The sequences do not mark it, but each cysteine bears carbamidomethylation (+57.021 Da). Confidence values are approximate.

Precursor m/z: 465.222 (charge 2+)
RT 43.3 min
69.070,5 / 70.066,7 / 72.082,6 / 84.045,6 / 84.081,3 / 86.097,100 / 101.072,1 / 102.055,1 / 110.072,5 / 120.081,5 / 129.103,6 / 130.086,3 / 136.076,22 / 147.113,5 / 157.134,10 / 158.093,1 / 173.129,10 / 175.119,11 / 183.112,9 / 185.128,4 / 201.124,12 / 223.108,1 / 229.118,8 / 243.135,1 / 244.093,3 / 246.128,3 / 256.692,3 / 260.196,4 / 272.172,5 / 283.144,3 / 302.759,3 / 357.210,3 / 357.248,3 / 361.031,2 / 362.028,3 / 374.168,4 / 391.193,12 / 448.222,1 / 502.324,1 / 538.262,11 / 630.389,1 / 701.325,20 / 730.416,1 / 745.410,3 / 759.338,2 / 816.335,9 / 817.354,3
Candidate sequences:
- IDYFSER - 95%
Formula: C42H60N10O14; Bond coverage: 4 of 6; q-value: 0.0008; Order not fixed by the main ion series: I1-D2, S5-E6
Matched peaks:
| m/z | ion |
|---|---|
| 86.097 | imm. L/I |
| 136.076 | imm. Y |
| 701.325 | y5 |
| 391.193 | y3 |
| 201.124 | a2 |
| 538.262 | y4 |
| 175.119 | y1 |
| 229.118 | b2 |
| 84.045 | imm. E-18 |
| 120.081 | imm. F |
| 374.168 | b3-18 |
| 102.055 | imm. E |
| 158.093 | y1-17 |

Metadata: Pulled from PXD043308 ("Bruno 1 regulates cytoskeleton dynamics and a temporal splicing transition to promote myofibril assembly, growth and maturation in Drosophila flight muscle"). organism=Drosophila melanogaster. The sample: material: flight muscle. Protease: trypsin. Recorded with HCD fragmentation (instrument: Q Exactive HF).